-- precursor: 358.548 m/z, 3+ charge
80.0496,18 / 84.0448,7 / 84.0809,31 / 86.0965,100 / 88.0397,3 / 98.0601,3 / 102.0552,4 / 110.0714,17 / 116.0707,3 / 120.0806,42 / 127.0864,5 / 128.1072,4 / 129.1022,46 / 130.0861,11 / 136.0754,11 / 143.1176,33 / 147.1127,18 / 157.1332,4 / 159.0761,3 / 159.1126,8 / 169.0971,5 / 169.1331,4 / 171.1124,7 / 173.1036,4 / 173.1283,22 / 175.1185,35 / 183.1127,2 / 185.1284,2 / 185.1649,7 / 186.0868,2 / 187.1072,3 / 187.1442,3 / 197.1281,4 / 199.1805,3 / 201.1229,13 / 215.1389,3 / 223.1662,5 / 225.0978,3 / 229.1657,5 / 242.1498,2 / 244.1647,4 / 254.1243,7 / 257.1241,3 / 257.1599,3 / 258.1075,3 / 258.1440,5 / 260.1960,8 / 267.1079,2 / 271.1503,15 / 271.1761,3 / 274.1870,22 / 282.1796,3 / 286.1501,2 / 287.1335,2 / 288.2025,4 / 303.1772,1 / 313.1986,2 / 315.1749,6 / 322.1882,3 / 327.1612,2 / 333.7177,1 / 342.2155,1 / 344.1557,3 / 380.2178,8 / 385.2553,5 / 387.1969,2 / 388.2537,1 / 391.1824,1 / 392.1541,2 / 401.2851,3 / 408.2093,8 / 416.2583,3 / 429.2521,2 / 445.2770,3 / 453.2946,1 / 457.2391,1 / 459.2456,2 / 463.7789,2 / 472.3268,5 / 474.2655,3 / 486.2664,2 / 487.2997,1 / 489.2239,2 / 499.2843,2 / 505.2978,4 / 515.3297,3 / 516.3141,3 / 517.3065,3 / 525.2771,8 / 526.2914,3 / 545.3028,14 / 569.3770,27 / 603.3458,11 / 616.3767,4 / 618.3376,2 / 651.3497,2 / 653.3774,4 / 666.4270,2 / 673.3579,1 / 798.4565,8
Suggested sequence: NRHPPALLR - 99%
PTMs: none; Theoretical neutral mass: 1072.6254 Da; Intensity explained: 32%; Bond coverage: 7 of 8; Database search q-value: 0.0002
Assigned peaks: 86.0965 is Imm-L/I, 175.1185 is y(1), 569.3770 is y(5), 110.0714 is Imm-H, 271.1503 is b(2), 408.2093 is b(3), 380.2178 is a(3), 254.1243 is b(2)-17, 472.3268 is y(4), 288.2025 is y(2), 282.1796 is internal PAL, 271.1761 is y(2)-17, 401.2851 is y(3), 666.4270 is y(6), 333.7177 is y(6)^2, 391.1824 is b(3)-17, 673.3579 is b(6)

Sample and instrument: Taxonomy: Schistosoma mansoni. Recorded for this sample: material: male head; time: adult, 45 days after mouse infection; sex: male. Cleavage enzyme: trypsin.